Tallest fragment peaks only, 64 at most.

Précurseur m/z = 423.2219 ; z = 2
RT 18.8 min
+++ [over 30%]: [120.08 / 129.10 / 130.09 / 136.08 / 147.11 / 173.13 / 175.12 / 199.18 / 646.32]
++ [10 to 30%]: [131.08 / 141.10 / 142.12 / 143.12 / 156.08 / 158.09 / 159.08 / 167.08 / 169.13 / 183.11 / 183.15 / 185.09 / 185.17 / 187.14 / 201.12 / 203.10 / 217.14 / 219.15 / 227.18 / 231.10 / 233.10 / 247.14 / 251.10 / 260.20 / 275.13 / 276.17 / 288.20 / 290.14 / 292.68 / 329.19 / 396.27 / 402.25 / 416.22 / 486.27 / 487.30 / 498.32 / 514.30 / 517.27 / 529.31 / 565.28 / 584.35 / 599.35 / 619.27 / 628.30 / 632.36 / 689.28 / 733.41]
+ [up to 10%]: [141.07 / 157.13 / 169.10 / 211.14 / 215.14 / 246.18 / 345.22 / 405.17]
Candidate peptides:
  LLVDDDR (0.90)
Modified residues: none; Mass error: +0.2 ppm; Protein match: Lysosomal alpha-mannosidase (Man2b1, O09159); Residues: 818-824; Protein's organism: Mus musculus; Order not shown by the fragments: V3-D4
Assignments: {"y1-17": 158.09, "y1": 175.12, "a2": 199.18, "b2": 227.18, "y2": 290.14, "y3": 405.17, "y5": 619.27}

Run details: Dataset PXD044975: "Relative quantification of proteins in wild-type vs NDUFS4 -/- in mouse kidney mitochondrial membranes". Sample: Mus musculus. Sample conditions: material: kidney mitochondrial membranes; genotype: wild type; health: healthy; time: age 4-5 weeks. The protease here was trypsin. How were the spectra acquired? On Q Exactive HF, using HCD.